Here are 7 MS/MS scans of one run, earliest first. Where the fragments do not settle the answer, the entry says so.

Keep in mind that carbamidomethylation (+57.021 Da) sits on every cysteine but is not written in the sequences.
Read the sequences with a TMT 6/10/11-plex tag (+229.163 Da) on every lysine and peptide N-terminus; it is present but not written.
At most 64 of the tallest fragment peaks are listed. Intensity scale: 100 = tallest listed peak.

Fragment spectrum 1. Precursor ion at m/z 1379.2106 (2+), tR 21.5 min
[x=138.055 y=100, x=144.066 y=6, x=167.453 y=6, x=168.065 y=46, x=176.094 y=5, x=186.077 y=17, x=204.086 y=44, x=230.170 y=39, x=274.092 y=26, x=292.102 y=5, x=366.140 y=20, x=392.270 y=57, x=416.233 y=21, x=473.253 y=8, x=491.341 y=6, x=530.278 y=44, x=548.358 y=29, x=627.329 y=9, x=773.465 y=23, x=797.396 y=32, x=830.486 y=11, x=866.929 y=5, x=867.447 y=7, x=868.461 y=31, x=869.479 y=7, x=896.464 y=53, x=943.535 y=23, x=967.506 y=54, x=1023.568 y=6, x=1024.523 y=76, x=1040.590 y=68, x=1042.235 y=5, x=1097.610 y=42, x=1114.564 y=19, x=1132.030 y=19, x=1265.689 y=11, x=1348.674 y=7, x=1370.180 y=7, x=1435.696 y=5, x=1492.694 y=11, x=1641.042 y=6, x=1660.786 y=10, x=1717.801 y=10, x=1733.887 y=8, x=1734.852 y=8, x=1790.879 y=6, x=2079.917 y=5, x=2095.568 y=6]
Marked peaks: none made
Peptide: unassigned
Precursor neutral mass: 2756.407 Da

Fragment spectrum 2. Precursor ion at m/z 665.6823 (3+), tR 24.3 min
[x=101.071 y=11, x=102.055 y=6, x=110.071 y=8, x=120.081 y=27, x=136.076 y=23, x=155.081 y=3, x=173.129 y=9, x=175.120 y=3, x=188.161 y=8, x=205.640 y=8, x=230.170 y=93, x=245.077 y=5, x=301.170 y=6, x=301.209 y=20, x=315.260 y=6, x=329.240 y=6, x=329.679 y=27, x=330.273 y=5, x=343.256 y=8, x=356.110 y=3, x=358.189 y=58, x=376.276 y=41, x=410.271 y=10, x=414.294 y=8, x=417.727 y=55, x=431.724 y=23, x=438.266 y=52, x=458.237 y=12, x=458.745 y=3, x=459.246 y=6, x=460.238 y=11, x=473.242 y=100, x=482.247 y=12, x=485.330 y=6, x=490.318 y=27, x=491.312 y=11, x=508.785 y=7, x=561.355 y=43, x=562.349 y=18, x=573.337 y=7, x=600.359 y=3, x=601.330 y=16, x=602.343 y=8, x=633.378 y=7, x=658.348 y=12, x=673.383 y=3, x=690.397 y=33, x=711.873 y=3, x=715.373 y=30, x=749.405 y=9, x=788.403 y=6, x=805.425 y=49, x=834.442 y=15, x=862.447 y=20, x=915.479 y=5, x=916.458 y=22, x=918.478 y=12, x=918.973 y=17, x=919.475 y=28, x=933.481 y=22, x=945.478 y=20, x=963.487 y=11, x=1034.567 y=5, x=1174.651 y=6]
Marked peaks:
376.276: y1
490.318: y2
561.355: y3
690.397: y4
805.425: y5
933.481: y6
301.209: b1
438.266: b2
601.330: b3
301.170: b3++
658.348: b4
329.679: b4++
715.373: b5
358.189: b5++
862.447: b6
431.724: b6++
963.487: b7
482.247: b7++
788.403: y5-NH3
915.479: y6-H2O
916.458: y6-NH3
458.237: y6-H2O++
945.478: b7-H2O
473.242: b7-H2O++
410.271: a2
573.337: a3
834.442: a6
245.077: internal N(deam)E
101.071: Q immonium
102.055: E immonium
110.071: H immonium
120.081: F immonium
136.076: Y immonium
230.170: cleaved tag
Peptide: AHYGGFTVQN(deam)EANK
Conf.: 0.98
Precursor neutral mass: 1994.025 Da

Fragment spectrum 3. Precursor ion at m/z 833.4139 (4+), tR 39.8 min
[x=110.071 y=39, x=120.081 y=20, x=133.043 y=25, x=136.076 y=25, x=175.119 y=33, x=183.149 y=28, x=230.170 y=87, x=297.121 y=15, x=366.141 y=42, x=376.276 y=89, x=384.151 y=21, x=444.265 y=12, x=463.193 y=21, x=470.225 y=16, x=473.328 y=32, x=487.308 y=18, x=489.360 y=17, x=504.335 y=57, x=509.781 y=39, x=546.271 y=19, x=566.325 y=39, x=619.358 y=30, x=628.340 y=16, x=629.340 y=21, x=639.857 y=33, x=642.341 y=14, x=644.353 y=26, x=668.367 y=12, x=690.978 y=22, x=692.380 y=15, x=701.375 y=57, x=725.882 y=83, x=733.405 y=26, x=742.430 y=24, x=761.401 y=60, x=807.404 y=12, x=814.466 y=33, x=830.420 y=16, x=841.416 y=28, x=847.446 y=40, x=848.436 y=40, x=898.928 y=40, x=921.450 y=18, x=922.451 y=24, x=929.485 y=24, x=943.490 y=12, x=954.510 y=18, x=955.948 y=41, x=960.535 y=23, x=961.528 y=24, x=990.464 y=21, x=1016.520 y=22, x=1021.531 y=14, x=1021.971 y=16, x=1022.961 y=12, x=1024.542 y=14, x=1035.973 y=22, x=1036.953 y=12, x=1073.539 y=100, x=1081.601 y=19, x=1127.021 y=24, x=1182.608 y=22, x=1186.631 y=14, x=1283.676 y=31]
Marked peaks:
376.276: y1
504.335: y2
619.358: y3
733.405: y4
847.446: y5
960.535: y6
546.271: b3
509.781: b5++
566.325: b6++
639.857: b7++
668.367: b8++
725.882: b9++
761.401: b10++
841.416: b11++
898.928: b12++
955.948: b13++
1035.973: b14++
487.308: y2-NH3
830.420: y5-NH3
701.375: y10-H2O++
1127.021: b16-H2O++
120.081: F immonium
133.043: C(cam) immonium
230.170: cleaved tag
Peptide: NSDKDIFGDACDNCLSVLNNDQK as its M+1 isotope
Conf.: 0.99
Precursor neutral mass: 3329.626 Da (M+1 peak)

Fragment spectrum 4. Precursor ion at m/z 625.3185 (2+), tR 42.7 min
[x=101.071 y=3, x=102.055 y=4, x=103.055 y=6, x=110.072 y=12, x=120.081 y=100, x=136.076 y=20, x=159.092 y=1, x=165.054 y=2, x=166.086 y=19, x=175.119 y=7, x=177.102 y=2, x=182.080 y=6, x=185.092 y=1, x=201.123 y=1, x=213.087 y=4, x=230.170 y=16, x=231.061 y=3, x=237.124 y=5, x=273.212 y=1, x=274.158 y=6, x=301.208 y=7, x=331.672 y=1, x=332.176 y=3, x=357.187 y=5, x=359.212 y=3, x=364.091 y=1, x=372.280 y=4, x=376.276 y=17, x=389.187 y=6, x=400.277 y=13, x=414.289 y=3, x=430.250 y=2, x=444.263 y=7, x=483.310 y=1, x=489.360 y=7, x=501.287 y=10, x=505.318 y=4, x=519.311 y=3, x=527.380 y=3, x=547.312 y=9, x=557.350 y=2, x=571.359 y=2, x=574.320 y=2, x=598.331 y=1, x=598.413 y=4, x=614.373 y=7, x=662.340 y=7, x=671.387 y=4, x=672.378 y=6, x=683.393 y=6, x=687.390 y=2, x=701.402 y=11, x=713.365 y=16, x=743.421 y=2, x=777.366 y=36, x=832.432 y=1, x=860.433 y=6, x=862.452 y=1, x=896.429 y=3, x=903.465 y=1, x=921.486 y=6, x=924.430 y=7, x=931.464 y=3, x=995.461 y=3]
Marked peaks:
182.080: y1
359.212: b1
430.250: b2
501.287: b3
614.373: b4
701.402: b5
921.486: b7
683.393: b5-H2O
102.055: E immonium
120.081: F immonium
136.076: Y immonium
230.170: cleaved tag
Peptide: EAALSYGFY
Conf.: 0.85
Precursor neutral mass: 1248.622 Da

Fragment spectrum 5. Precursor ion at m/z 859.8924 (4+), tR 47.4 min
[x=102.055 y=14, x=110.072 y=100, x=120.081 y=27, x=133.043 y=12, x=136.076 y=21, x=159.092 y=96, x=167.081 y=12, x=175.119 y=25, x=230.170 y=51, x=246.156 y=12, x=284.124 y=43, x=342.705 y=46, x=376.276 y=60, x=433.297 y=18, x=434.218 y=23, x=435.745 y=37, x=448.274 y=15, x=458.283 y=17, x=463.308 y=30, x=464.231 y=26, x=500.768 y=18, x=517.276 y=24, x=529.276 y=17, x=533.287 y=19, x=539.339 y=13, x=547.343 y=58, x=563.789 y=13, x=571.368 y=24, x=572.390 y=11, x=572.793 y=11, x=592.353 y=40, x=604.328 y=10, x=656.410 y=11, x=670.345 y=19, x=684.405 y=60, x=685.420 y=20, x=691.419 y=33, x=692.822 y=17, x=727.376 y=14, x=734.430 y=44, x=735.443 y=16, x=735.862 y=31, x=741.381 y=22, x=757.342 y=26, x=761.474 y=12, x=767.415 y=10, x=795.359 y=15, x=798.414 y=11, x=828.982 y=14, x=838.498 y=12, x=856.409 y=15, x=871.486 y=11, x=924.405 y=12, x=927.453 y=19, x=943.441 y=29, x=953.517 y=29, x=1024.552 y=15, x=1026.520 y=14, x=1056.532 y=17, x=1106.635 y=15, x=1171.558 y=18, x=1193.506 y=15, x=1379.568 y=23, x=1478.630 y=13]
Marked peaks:
175.119: y1
434.218: y3
533.287: y4
670.345: y5
741.381: y6
856.409: y7
943.441: y8
1056.532: y9
1171.558: y10
458.283: b2
571.368: b3
734.430: b4
871.486: b5
500.768: b6++
529.276: b7++
572.793: b8++
563.789: b8-H2O++
735.862: b11-H2O++
102.055: E immonium
110.072: H immonium
133.043: C(cam) immonium
136.076: Y immonium
159.092: W immonium
230.170: cleaved tag
Peptide: VEIYHEGSWGTICDDSWDLSDAHVVCR as its M+1 isotope
Conf.: 0.99
Precursor neutral mass: 3435.540 Da (M+1 peak)

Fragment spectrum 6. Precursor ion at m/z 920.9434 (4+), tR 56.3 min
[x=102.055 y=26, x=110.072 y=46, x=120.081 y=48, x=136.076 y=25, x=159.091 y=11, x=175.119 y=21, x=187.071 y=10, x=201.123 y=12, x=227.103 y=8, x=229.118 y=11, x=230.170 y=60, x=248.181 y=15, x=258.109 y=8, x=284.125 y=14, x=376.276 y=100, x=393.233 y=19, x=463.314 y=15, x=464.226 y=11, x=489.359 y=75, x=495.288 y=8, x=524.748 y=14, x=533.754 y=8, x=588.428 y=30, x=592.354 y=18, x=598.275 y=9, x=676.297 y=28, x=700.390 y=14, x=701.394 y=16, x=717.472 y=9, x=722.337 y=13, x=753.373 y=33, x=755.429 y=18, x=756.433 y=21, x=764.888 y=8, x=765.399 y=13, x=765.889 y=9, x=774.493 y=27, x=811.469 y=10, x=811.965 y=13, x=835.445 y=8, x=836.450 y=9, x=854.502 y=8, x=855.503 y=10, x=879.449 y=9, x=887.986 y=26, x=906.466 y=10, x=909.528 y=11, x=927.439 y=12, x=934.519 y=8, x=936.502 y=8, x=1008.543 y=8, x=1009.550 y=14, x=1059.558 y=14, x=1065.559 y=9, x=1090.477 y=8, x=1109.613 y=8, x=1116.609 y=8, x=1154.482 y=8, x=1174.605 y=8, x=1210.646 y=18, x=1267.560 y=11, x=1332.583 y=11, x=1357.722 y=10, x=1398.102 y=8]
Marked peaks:
376.276: y1
489.359: y2
588.428: y3
717.472: y4
774.493: y5
495.288: b2
753.373: b4
533.754: b7++
1332.583: b21++
524.748: b7-H2O++
722.337: b10-H2O++
187.071: internal DA
201.123: internal EV-CO
227.103: internal EP
229.118: internal EV
102.055: E immonium
110.072: H immonium
120.081: F immonium
159.091: W immonium
230.170: cleaved tag
Peptide: QHEEPESFFTWFTDHSDAGADELGEVIK as its M+1 isotope
Conf.: 0.90
Precursor neutral mass: 3679.744 Da (M+1 peak)

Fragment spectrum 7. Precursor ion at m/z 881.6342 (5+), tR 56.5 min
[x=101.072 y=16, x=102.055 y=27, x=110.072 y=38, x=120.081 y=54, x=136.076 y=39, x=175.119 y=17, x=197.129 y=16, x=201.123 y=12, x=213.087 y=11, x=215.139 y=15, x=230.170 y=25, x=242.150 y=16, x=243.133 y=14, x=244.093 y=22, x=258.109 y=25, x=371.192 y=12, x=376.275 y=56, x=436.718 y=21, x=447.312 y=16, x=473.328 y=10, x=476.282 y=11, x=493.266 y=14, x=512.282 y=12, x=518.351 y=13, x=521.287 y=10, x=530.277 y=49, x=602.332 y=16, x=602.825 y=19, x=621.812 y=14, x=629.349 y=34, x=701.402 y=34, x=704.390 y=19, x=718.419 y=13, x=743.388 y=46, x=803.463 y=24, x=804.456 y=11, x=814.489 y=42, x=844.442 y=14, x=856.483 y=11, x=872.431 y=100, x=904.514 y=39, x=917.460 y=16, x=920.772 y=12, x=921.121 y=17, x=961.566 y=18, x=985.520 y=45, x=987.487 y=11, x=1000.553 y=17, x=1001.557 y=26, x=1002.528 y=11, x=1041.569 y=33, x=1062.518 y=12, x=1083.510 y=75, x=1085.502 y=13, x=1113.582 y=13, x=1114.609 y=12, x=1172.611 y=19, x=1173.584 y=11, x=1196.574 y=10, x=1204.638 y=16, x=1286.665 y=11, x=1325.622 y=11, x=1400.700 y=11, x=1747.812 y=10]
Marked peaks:
175.119: y1
476.282: y4
704.390: y6
803.463: y7
904.514: y8
1041.569: y9
521.287: y9++
1172.611: y10
1062.518: y18++
920.772: y24+++
530.277: b3
629.349: b4
743.388: b5
872.431: b6
985.520: b7
1113.582: b8
512.282: y9-H2O++
844.442: a6
197.129: internal LT-H2O
201.123: internal TV
213.087: internal PD
215.139: internal LT
242.150: internal LQ
243.133: internal EL
244.093: internal NE
258.109: internal QE
371.192: internal ELQ
101.072: Q immonium
102.055: E immonium
110.072: H immonium
120.081: F immonium
136.076: Y immonium
230.170: cleaved tag
Peptide: NADVNELQEIASEPDSTHVYNVAEFDLMHTVVESLTR as its M+2 isotope
Conf.: 0.90
Precursor neutral mass: 4403.135 Da (M+2 peak)

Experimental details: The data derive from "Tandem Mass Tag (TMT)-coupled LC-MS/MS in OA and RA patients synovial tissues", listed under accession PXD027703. Taxon: Homo sapiens. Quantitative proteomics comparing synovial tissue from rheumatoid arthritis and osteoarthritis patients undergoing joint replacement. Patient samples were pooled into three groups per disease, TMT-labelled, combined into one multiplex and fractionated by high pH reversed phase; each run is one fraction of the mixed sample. Synovial tissue lysed in SDT buffer (SDS, Tris, DTT), trypsin digestion, TMT labelling, high pH reversed-phase fractionation into fractions, LC-MS/MS on Q Exactive. Sample details: run type: fraction series; material: synovial tissue; mixed groups: rheumatoid arthritis pools and osteoarthritis pools; extract: high pH reversed-phase peptide fraction. For digestion, trypsin was used. These are HCD spectra acquired on Q Exactive.